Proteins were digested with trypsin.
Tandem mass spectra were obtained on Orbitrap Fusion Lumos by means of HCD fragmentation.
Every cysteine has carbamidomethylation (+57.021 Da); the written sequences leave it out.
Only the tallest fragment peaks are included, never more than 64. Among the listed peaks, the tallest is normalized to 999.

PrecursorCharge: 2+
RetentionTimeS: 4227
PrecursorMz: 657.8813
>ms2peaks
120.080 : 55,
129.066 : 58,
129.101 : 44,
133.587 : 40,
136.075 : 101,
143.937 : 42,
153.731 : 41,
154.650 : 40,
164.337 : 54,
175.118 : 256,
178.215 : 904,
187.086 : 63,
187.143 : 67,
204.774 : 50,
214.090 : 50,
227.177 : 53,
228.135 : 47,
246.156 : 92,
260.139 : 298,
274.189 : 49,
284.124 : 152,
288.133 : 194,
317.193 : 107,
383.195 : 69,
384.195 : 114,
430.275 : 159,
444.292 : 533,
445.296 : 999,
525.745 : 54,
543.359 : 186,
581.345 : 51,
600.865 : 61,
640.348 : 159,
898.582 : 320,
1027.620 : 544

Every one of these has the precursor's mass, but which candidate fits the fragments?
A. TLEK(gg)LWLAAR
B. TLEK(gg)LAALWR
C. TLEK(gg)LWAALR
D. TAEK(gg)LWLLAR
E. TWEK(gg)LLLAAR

E
The b and y ions that match come to 4 for A, 1 for B, 2 for C, 2 for D and 8 for E.

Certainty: 99%
Peak labels: y1 +R (175.118) | y2 +A (246.156) | y3 +A (317.193) | y4 +L (430.275) | y5 +L (543.359) | y7 +K(gg)L (898.582) | y8 +E (1027.620) | b2 +TW (288.133) | a2 (260.139)